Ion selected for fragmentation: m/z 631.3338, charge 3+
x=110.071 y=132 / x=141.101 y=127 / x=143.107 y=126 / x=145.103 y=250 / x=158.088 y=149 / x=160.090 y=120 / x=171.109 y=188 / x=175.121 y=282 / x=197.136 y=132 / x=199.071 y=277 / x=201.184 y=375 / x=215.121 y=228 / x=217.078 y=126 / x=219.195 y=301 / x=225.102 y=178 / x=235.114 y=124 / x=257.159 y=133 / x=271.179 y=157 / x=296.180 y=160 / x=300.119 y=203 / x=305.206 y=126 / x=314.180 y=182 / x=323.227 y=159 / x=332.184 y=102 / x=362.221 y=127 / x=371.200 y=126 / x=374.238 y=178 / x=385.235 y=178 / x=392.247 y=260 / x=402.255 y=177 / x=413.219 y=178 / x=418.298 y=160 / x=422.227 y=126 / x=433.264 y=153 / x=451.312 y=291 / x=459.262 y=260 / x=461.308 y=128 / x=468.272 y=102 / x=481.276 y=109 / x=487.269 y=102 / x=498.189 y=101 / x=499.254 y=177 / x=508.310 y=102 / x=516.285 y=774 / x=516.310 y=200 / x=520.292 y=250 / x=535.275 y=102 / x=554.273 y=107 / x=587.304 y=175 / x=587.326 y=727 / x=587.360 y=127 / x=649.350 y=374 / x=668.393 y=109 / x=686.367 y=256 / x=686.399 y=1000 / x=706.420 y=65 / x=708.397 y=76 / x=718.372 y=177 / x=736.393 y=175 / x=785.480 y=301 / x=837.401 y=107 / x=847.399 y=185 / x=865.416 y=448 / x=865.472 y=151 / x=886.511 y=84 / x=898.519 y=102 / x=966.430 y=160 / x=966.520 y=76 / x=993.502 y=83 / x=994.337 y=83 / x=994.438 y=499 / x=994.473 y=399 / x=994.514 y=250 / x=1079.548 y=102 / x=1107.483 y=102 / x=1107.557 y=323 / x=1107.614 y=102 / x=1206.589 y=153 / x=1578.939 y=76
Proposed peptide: [iTRAQ8plex]-SQESEELVVAGGGGLR (confident, 99%)
PTMs: an iTRAQ 8-plex tag on the N-terminus
Elemental formula: C72[13C]7H134N23[15N]O29
Matched intensity: 39%
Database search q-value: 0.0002
Source protein: Protein piccolo (Pclo, Q9JKS6)
Protein's organism: Rattus norvegicus
Neutral mass: 1890.980 Da
Stretches of unproven order: Q2-E3, G13-L15
Assigned peaks: 686.40 y8, 516.29 y6, 587.33 y7, 865.42 b5, 994.47 b6, 649.35 b3, 1107.56 b7, 785.48 y9, 175.12 y1, 392.25 b1, 459.26 y5, 847.40 b5-H2O, 718.37 b4-H2O, 402.26 y4, 499.25 y6-NH3, 736.39 b4, 271.18 y2-NH3

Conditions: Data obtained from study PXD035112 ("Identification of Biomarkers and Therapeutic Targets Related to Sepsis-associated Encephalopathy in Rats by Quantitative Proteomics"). Sample organism: Rattus norvegicus. Conditions of this sample: strain: Sprague-Dawley; material: whole brain tissue; time: 24 h after surgery; mixed groups: cecal ligation and puncture sepsis and sham surgery. Proteolysis was carried out with trypsin. Which instrument? TripleTOF 5600.